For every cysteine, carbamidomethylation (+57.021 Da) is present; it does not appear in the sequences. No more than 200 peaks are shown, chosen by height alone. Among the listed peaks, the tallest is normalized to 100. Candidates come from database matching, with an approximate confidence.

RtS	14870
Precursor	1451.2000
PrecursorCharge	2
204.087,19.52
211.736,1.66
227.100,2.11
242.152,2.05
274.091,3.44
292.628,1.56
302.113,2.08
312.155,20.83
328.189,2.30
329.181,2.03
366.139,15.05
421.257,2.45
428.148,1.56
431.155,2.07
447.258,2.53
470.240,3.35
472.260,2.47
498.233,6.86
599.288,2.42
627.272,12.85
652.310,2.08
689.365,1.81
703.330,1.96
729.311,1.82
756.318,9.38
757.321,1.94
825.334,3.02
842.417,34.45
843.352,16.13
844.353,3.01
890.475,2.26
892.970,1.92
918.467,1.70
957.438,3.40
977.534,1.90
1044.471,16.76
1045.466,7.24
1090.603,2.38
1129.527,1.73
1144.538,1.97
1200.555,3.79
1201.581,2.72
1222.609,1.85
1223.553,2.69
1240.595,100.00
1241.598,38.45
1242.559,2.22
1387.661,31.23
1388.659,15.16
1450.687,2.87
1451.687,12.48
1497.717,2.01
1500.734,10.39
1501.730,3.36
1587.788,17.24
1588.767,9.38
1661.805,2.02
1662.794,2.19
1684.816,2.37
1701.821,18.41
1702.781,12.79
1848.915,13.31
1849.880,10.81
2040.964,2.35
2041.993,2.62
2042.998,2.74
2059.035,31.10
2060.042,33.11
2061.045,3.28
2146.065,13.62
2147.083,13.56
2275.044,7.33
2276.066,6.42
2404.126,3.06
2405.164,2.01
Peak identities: y3+ at 421.257, y7+ at 842.417, y8+ at 957.438, y9+ at 1044.471, y11+ at 1240.595, y12+ at 1387.661, y13+ at 1500.734, y14+ at 1587.788, y15+ at 1701.821, y16+ at 1848.915, y18+ at 2059.035, y19+ at 2146.065, y21+ at 2404.126, b3+ at 312.155, b4+ at 498.233, b5+ at 627.272, b6+ at 756.318, b7+ at 843.352, b10+ at 1200.555, b14+ at 1661.805, y11-NH3+ at 1223.553, y15-NH3+ at 1684.816, y18-NH3+ at 2041.993, y20-NH3++ at 1129.527, b7-H2O+ at 825.334, a4+ at 470.240, DW internal at 302.113, DWE internal at 431.155, b6+ 13C at 757.321, b7+ 13C at 844.353, y9+ 13C at 1045.466, y11+ 13C at 1241.598, y12+ 13C at 1388.659, y13+ 13C at 1501.730, y18-NH3+ 13C at 2042.998, y18+ 13C at 2060.042, y18+ 13C2 at 2061.045, y19+ 13C at 2147.083
Best candidate: PVDWEESPLFNSLFPVSDGSNYFVR [very strong]
Molecular formula: C135H189N31O41 | Mass error: +6.8 ppm | Cleavages seen: 15 of 24 | Protein's organism: Homo sapiens | Stretches of unproven order: P1-D3, P8-L9, P15-V16, G19-Y22, F23-R25

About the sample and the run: Sample: Homo sapiens. Conditions of this sample: strain: OVISE; material: cultured cells; genotype: ARID1A mutant with tet-inducible wild-type ARID1A; treatment: vehicle (DMSO); time: 96 h; medium: RPMI 1640 with 10% fetal calf serum. Digested with trypsin. Method used for fragmentation: HCD.